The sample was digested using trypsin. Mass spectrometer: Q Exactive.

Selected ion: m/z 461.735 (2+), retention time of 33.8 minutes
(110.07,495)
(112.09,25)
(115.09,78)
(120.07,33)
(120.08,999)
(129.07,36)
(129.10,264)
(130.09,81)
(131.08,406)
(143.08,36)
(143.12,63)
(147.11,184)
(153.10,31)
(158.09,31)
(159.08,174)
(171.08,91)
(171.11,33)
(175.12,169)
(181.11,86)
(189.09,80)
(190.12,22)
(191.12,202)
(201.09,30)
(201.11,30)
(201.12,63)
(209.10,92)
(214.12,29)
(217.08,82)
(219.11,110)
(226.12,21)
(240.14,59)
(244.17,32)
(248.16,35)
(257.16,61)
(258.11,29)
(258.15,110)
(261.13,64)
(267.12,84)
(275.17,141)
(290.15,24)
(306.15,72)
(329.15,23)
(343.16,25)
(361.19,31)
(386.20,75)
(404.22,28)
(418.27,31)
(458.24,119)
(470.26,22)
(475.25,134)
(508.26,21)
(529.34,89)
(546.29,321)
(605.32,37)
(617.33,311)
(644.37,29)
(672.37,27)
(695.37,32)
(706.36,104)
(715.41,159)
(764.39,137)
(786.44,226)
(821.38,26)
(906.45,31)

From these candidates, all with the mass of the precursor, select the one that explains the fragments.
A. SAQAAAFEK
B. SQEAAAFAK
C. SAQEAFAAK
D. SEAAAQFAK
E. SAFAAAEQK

E; SAFAAAEQK. b and y ions that find a matching peak: 3 for A, 1 for B, 3 for C, 2 for D and 9 for E.

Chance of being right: 0.99
Peak identities:
ion	m/z
y1	147.11
y2	275.17
y3	404.22
y4	475.25
y5	546.29
y6	617.33
y7	764.39
b2	159.08
b3	306.15
y1-H2O	129.10
y1-NH3	130.09
y2-H2O	257.16
y2-NH3	258.15
y3-H2O	386.20
a2	131.08
int(AA-CO)	115.09
int(AA)	143.08
int(AF-CO)	191.12
int(AE)	201.09
int(AAA)	214.12
int(AF)	219.11
int(EQ)	258.11
int(AFA)	290.15
int(AEQ)	329.15
int(AAAE)	343.16
int(AFAA)	361.19
imm F	120.08